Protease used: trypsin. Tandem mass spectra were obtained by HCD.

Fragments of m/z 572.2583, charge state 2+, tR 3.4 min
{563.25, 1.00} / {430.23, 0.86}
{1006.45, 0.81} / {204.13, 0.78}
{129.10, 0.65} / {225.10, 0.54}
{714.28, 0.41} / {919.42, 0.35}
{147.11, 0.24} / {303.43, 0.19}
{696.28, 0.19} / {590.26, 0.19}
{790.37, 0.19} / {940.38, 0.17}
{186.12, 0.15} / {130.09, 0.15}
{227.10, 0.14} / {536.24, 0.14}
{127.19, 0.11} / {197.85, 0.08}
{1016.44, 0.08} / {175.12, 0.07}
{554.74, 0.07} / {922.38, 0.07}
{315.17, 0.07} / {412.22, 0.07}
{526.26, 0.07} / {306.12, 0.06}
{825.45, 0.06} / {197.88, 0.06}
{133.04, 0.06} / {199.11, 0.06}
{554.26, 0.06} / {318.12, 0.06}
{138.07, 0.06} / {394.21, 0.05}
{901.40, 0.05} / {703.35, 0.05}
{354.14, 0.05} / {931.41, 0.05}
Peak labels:
129.10 y1-H2O
130.09 y1-NH3
133.04 immonium C(cam)
147.11 y1
186.12 y2-H2O
199.11 internal-PE-CO
204.13 y2
225.10 b2
227.10 internal-PE
315.17 y3-H2O
354.14 b3
412.22 y4-H2O
430.23 y4
536.24 b5-H2O
554.26 b5
563.25 prec-H2O++
590.26 y5
696.28 b6-H2O
703.35 y6
714.28 b6
790.37 y7
919.42 y8
922.38 b8-H2O
940.38 b8
1006.45 y9
Assignment: HSESLC(cam)PEGK (confidence 0.99)
Molecular formula: C46H74N14O18S
Monoisotopic mass: 1142.5026 Da
Mass error: -0.5 ppm
Backbone bonds with an ion: 8 of 9
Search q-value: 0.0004